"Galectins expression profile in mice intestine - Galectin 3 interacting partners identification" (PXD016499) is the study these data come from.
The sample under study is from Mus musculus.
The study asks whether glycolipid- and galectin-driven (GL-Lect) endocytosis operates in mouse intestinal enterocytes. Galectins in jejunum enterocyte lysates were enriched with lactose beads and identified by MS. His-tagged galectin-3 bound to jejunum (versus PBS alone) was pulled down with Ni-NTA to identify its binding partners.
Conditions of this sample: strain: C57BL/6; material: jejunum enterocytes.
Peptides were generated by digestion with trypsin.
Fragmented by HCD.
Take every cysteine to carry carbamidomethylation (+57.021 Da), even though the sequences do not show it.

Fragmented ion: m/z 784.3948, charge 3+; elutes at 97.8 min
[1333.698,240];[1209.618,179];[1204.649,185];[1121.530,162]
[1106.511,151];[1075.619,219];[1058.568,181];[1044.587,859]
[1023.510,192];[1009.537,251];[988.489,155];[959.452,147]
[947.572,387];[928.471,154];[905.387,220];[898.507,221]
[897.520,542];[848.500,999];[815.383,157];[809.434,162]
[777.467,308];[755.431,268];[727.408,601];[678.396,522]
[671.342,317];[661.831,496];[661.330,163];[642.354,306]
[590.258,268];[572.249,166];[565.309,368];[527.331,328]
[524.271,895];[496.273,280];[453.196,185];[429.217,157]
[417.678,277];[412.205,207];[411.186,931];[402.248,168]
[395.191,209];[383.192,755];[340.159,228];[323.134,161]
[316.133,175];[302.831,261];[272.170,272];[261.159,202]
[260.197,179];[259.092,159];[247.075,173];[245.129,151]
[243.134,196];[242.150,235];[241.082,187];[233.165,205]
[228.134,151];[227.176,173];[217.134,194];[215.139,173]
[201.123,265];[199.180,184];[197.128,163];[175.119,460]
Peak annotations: 175.12 y1, 402.25 y4, 565.31 y5, 678.40 y6, 777.47 y7, 848.50 y8, 947.57 y9, 1075.62 y10, 1204.65 y11, 1333.70 y12, 671.34 y18^3, 340.16 b3, 590.26 b5, 905.39 b8, 323.13 b3-NH3, 572.25 b5-H2O, 228.13 internal-AGV, 316.13 internal-PM(+15.99)A, 429.22 internal-PM(+15.99)AI
Proposed sequence: (+26.02)-QGQYSPM(+15.99)AIEEQVAVIYAGVR (confidence 0.80)
Observed mass: 2350.163 Da